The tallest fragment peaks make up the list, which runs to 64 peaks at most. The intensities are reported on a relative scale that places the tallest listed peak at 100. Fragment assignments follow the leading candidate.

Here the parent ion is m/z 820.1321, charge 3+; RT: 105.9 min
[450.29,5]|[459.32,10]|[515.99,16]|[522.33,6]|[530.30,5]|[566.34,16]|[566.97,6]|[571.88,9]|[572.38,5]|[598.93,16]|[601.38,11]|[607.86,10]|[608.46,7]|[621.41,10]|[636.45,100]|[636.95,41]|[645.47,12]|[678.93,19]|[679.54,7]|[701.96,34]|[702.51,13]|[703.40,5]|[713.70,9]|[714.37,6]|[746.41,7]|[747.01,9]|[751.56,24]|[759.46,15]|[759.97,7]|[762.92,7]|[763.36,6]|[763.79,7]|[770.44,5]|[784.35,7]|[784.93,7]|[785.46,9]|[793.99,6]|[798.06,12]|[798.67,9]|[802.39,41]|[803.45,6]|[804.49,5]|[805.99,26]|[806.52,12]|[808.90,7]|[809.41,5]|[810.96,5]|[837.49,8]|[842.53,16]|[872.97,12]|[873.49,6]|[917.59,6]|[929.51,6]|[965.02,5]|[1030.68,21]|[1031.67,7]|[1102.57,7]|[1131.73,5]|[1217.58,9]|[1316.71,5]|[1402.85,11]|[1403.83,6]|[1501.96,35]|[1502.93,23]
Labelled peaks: none made
Ranking: unidentified
Measured neutral mass: 2457.374 Da

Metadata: The analysed material came from Streptomyces formicae. Sample details: material: whole-cell biomass; medium: SFM agar; time: 5 days growth. Protein digestion was performed with trypsin. The fragmentation method was CID, and the measurements were made on Orbitrap Eclipse. Fragment tolerance: 0.5 m/z.